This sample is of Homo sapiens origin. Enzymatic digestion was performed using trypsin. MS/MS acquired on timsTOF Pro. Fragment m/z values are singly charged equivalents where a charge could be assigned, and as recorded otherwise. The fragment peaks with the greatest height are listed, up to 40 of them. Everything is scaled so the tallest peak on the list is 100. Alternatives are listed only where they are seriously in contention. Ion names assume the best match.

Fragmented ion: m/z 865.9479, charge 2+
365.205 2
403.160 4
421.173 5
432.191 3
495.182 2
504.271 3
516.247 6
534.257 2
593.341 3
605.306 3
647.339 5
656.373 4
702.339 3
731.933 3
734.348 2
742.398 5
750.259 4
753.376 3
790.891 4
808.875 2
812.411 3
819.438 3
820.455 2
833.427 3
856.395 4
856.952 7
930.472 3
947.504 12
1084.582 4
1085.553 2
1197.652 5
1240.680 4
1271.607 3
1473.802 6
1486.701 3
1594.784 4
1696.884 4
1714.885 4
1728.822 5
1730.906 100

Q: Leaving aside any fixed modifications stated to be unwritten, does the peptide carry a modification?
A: Nope.

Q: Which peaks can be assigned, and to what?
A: 605.31 y5 | 819.44 y7 | 947.50 y8 | 1084.58 y9 | 1197.65 y10 | 1473.80 y12 | 421.17 b3 | 534.26 b4 | 647.34 b5 | 930.47 y8-NH3 | 403.16 b3-H2O | 516.25 b4-H2O | 856.95 parent-H2O(2+) | 1730.91 parent

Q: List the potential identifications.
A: EQYILHQTLLEESK
Posterior probability: 0.99
Other contenders: none

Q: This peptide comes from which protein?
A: Nesprin-1 (SYNE1, Q8NF91), residues 5564 to 5577.

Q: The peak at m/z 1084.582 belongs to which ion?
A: Ion y9 is the peak at m/z 1084.582: the last 9 residues (HQTLLEESK), charge 1+.

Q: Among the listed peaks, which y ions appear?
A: y5, y7, y8, y9, y10 and y12.